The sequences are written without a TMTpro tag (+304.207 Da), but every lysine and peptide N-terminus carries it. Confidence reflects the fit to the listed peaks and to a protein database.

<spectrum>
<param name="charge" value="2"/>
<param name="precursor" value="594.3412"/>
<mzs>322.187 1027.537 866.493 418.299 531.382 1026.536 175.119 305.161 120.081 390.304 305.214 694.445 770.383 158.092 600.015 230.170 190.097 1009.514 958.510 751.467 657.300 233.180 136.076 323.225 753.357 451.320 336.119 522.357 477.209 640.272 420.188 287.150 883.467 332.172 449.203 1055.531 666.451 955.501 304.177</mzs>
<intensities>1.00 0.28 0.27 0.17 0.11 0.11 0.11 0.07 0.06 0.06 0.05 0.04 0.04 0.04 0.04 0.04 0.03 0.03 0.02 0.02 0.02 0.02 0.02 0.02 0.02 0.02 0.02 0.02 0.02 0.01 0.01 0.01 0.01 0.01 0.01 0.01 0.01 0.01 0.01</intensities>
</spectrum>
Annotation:
120.081	imm. F
136.076	imm. Y
158.092	y1-NH3
175.119	y1
304.177	y2-H2O
305.161	y2-NH3
305.214	whole tag
322.187	y2
336.119	YGD internal
390.304	a1
418.299	b1
420.188	y3-NH3
449.203	LYGD internal
477.209	y4-NH3
531.382	b2
640.272	y5-NH3
657.300	y5
666.451	a3
694.445	b3
751.467	b4
753.357	y6-NH3
770.383	y6
866.493	b5
First choice: ILYGDFR
Estimated probability: 0.99
Other candidates: none close
PTMs: only the fixed ones
Formula: C50[13C]7H87N11[15N]2O14
Calculated monoisotopic mass: 1186.6671 Da
Precursor mass error: +0.6 ppm
Share of listed intensity explained: 76%
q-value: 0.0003
Precursor neutral mass: 1186.668 Da
Order not shown by the fragments: none

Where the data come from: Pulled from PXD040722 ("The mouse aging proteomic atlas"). Organism(s): Mus musculus. Recorded for this sample: strain: C57BL/6J; genotype: wild type; mixed in run: ages 6, 15, 24 and 30 months. The peptides come from proteins digested with trypsin. The measurements were made on Orbitrap Fusion Lumos.